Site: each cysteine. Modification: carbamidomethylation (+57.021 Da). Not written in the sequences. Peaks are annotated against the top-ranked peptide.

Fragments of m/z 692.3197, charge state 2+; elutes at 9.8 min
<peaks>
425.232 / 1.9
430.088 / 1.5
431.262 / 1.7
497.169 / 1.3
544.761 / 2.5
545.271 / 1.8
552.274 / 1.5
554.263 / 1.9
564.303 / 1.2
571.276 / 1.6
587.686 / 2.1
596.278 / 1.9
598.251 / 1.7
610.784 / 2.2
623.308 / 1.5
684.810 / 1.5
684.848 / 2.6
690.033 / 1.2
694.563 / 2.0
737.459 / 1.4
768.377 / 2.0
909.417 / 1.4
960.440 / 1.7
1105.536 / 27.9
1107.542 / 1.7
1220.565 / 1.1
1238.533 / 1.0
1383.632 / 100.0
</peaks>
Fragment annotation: 552.274 is y5+, 623.308 is y6+, 1105.536 is y10+, 1220.565 is y11+, 610.784 is y11++, 544.761 is y10-NH3++, 554.263 is internal PNRDA
Best candidate: YDPNRDAQGGYK, 90%
Chemical formula: C59H86N18O21
Monoisotopic mass: 1382.6215 Da
Matched intensity: 22%
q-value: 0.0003

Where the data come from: The sample analysed here came from Flavobacterium johnsoniae. Experimental condition: medium: CYE medium. The proteins were cleaved with trypsin. MS/MS acquired on timsTOF Pro.